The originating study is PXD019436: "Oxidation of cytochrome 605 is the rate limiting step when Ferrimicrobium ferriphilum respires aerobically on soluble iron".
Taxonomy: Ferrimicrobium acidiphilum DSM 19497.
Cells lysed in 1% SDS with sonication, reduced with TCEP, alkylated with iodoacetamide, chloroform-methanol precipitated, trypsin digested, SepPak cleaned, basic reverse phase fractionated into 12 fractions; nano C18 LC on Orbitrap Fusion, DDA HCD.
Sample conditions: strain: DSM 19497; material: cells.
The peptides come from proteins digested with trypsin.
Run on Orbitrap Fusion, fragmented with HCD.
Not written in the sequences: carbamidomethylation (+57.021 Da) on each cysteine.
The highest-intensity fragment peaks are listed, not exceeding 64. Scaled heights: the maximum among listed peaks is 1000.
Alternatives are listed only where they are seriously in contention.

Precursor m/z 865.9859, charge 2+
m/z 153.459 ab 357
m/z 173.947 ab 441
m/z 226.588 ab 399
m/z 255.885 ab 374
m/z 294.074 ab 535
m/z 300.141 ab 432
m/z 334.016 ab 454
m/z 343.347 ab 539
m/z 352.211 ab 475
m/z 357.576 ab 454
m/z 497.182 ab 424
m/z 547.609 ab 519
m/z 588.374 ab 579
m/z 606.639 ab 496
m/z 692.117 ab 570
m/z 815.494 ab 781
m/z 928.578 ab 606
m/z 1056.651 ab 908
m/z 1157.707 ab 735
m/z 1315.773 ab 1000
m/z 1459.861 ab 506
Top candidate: IASGSGTTQLQVNTLLK
Assignment confidence: very likely
Modifications: none
Chemical formula: C74H131N21O26
Precursor mass error: -0.1 ppm
Share of listed intensity explained: 40%
Bonds covered: 6 of 16
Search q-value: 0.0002
Order taken from the database: I1-S5, G6-T7, Q11-V12, N13-K17
Peak assignments: 588.374 y5 | 815.494 y7 | 928.578 y8 | 1056.651 y9 | 1157.707 y10 | 1315.773 y12